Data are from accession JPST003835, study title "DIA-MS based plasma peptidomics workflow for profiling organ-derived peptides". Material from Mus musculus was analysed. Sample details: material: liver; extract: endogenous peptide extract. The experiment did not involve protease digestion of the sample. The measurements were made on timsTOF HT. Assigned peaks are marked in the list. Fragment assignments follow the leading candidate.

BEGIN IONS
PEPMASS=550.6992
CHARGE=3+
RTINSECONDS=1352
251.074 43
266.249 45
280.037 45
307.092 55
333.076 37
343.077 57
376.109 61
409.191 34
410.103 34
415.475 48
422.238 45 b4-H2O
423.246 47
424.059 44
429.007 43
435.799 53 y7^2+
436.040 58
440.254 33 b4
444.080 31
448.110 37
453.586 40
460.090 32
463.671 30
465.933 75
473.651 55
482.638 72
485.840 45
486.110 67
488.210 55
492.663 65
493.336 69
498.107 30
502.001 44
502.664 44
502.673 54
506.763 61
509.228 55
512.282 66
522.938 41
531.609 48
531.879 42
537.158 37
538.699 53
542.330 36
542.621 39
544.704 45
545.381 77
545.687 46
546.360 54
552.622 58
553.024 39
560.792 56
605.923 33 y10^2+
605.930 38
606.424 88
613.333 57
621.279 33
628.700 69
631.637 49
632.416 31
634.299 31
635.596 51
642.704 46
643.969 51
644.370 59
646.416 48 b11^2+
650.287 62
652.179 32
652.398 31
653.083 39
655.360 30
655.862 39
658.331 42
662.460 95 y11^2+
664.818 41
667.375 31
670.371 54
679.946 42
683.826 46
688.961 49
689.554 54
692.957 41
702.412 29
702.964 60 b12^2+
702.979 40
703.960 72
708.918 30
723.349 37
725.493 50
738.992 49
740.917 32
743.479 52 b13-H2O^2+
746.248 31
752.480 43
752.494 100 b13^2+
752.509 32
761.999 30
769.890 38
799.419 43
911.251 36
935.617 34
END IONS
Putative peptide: [-17.0265]-QSKILKVIRKNIVK, 0.90
Theoretical neutral mass: 1649.0716 Da
Precursor error: +2.5 ppm